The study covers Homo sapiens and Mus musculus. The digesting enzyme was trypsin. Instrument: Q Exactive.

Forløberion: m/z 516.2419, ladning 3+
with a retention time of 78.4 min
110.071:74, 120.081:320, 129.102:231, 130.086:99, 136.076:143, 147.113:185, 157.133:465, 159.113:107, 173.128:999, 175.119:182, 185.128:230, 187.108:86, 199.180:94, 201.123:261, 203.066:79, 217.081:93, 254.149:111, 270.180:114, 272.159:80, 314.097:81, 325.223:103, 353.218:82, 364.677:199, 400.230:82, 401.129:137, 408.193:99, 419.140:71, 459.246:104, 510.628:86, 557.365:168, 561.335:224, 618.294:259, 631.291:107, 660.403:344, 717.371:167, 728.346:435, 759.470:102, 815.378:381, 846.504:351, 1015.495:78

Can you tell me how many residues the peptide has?
It contains 14 residues.

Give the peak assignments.
m/z 175.119: y1
m/z 459.246: y3
m/z 631.291: y5
m/z 728.346: y6
m/z 364.677: y6 2+
m/z 815.378: y7
m/z 408.193: y7 2+
m/z 1015.495: y9
m/z 201.123: b2
m/z 173.128: a2
m/z 203.066: int(DS)
m/z 217.081: int(SE)
m/z 419.140: int(DSES)
m/z 110.071: Imm-H
m/z 120.081: Imm-F

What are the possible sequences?
1. SLDSESISPGDFHR (very strong)

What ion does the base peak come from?
At m/z 173.128 the ion is a2, which denotes the first 2 residues (SL), charge 1+, minus CO.

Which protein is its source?
Rho GTPase-activating protein 29 (ARHGAP29, Q52LW3, Homo sapiens), residues 552 to 565 (shared; other genes: 1).